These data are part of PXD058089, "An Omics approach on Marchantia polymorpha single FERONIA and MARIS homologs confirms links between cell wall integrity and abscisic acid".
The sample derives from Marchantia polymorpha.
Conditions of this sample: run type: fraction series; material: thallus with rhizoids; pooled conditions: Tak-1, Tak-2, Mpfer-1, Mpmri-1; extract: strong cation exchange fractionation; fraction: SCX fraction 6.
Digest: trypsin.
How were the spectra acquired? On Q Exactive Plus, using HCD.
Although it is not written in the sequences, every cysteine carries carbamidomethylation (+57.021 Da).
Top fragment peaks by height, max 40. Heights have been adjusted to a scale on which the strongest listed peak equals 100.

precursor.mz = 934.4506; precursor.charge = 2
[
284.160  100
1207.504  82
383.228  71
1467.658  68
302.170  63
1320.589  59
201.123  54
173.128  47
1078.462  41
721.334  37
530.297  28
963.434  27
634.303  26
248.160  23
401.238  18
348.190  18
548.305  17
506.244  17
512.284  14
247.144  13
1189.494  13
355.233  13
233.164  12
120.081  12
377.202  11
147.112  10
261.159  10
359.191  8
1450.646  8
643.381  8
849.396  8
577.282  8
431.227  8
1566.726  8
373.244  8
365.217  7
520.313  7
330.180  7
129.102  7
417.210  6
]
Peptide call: SLTVFIEDNQSGAEETK
Posterior probability: 99%
PTMs: none
Calculated monoisotopic mass: 1866.8847 Da
Precursor error: +1.0 ppm
Share of listed intensity explained: 94%
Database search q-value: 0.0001
Protein's organism: Marchantia polymorpha
Residues whose order the peaks leave open: S1-L2
Annotation: 147.11 -> y1+; 248.16 -> y2+; 377.20 -> y3+; 506.24 -> y4+; 577.28 -> y5+; 634.30 -> y6+; 721.33 -> y7+; 849.40 -> y8+; 963.43 -> y9+; 1078.46 -> y10+; 1207.50 -> y11+; 1320.59 -> y12+; 1467.66 -> y13+; 1566.73 -> y14+; 201.12 -> b2+; 302.17 -> b3+; 401.24 -> b4+; 548.31 -> b5+; 129.10 -> y1-H2O+; 359.19 -> y3-H2O+; 1189.49 -> y11-H2O+; 284.16 -> b3-H2O+; 383.23 -> b4-H2O+; 530.30 -> b5-H2O+; 643.38 -> b6-H2O+; 173.13 -> a2+; 373.24 -> a4+; 520.31 -> a5+; 233.16 -> int FI-CO; 247.14 -> int VF; 261.16 -> int FI; 330.18 -> int TVF-H2O; 348.19 -> int TVF; 120.08 -> imm(F)